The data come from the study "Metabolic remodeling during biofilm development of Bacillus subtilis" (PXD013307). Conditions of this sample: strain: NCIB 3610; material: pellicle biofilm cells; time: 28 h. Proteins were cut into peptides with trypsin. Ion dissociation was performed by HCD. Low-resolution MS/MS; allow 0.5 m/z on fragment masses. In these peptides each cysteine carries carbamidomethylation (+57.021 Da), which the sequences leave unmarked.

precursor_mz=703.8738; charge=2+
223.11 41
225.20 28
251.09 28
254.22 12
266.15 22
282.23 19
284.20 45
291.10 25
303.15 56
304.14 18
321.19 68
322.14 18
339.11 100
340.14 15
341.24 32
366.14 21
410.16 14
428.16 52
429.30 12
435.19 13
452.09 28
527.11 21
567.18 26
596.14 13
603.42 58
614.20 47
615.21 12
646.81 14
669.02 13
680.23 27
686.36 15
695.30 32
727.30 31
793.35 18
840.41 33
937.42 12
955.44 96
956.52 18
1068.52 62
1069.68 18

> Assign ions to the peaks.
284.20 [y2] | 341.24 [y3] | 428.16 [y4] | 527.11 [y5] | 614.20 [y6] | 727.30 [y7] | 840.41 [y8] | 955.44 [y9] | 1068.52 [y10] | 603.42 [y11(2+)] | 646.81 [y12(2+)] | 339.11 [b3] | 452.09 [b4] | 567.18 [b5] | 680.23 [b6] | 793.35 [b7] | 266.15 [y2-18] | 410.16 [y4-18] | 596.14 [y6-18] | 937.42 [y9-18] | 435.19 [b4-17] | 429.30 [y4 iso1] | 615.21 [y6 iso1] | 956.52 [y9 iso1] | 1069.68 [y10 iso1]

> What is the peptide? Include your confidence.
NSHIDLLSVSGHK
Confidence: 0.99

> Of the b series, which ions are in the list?
b3, b4, b5, b6 and b7.

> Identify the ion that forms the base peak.
It is b3 at m/z 339.11: the first 3 residues (NSH), charge 1+.

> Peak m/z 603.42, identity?
That's y11(2+) at m/z 603.42, in other words the last 11 residues (HIDLLSVSGHK), charge 2+.

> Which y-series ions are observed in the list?
y2, y3, y4, y5, y6, y7, y8, y9, y10, y11 and y12.